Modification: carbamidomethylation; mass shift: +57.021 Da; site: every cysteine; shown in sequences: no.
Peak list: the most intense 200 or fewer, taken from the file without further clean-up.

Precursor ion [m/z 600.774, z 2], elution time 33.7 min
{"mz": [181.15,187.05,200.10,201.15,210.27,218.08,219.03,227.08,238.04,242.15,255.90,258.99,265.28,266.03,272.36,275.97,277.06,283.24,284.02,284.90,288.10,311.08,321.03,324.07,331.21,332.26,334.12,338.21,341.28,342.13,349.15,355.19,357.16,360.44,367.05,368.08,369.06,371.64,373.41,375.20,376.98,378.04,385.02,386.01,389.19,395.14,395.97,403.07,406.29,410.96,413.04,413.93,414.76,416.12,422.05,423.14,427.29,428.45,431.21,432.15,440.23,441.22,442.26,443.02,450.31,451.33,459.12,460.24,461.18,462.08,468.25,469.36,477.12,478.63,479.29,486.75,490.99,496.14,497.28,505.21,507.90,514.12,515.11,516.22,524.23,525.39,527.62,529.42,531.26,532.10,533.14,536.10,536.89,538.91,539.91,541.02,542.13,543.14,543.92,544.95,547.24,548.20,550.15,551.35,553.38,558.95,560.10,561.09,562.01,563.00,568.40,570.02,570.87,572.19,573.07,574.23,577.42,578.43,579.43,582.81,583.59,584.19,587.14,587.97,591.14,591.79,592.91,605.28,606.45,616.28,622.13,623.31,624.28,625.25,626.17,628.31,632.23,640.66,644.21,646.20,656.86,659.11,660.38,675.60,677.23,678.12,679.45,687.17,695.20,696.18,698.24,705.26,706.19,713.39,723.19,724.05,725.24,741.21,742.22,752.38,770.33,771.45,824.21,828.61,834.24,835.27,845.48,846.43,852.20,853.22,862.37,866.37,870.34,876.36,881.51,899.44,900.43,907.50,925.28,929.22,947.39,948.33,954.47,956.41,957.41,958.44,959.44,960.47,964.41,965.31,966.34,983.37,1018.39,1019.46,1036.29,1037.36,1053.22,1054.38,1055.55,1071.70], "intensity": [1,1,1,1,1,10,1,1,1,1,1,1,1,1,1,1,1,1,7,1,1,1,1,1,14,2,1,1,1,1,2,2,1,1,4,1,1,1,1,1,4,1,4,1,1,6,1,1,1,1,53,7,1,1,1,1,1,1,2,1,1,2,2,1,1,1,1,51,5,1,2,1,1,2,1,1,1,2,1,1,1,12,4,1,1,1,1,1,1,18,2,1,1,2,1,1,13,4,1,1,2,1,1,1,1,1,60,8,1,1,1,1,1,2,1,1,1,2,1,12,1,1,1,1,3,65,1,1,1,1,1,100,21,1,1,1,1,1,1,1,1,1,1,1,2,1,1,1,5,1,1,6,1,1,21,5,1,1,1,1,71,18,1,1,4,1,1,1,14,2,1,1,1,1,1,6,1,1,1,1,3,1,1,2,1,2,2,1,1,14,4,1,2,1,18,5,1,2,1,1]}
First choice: EN(deam)GEFYELAK
Confidence in the match: 98%
Alternative assignments: none
Chemical formula: C54H77N11O20 | Monoisotopic mass: 1199.5346 Da | Matched intensity: 70%
Fragment annotation:
y(2): 218.08
b(3)-H2O: 284.02
y(3): 331.21
b(4)-H2O: 413.04
b(4)-H2O iso1: 413.93
y(4)-H2O: 442.26
y(4): 460.24
y(4) iso1: 461.18
b(5)-H2O: 560.10
p-H2O++: 591.79
y(5): 623.31
y(5) iso1: 624.28
b(6)-H2O: 723.19
b(6)-H2O iso1: 724.05
y(6): 770.33
y(6) iso1: 771.45
b(7)-H2O: 852.20
y(7): 899.44
y(7) iso1: 900.43
b(8)-H2O: 965.31
b(9)-H2O: 1036.29

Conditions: Run on Orbitrap Fusion ETD, fragmented with CID. Fragment tolerance: 0.5 m/z. No biological sample was used; the peptides were synthesised.